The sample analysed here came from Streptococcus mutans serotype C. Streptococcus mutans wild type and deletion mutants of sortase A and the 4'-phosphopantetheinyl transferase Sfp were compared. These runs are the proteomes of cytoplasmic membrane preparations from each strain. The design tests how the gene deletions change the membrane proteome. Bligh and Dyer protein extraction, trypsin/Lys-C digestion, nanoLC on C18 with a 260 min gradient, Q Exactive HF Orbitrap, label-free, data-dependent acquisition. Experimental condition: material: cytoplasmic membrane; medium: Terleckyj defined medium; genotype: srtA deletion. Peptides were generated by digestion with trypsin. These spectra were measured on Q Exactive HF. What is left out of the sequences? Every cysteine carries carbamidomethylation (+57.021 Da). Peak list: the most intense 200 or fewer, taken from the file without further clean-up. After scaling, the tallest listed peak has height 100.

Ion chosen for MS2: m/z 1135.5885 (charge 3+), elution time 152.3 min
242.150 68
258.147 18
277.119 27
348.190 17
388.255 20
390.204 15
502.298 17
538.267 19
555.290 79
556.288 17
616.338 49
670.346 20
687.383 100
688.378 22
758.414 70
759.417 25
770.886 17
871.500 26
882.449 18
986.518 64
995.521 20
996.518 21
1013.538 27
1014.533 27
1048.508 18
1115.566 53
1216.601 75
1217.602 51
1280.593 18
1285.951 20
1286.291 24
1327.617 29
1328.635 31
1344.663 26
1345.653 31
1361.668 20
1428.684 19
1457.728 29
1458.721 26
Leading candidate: IQAQNPFTISDETLFEILQTEDLAANNLQK
Confidence: fairly high, 90%
Modifications: none
Theoretical neutral mass: 3403.7147 Da
Intensity explained: 74%
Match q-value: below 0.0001
Taxon: Streptococcus mutans
Order not shown by the fragments: I1-Q2, A3-N5, P6-I9, S10-Q19, L28-K30
Annotated peaks: 242.150 (b2), 258.147 (y2-NH3), 277.119 (int FE), 388.255 (y3), 390.204 (int LFE), 502.298 (y4), 538.267 (b5-NH3), 555.290 (b5), 616.338 (y5), 670.346 (y6-NH3), 687.383 (y6), 758.414 (y7), 759.417 (y7 iso1), 871.500 (y8), 882.449 (b8-H2O), 986.518 (y9), 995.521 (b9-H2O), 996.518 (b9-NH3), 1013.538 (b9), 1014.533 (b9 iso1), 1115.566 (y10), 1216.601 (y11), 1217.602 (y11 iso1), 1327.617 (b12-NH3)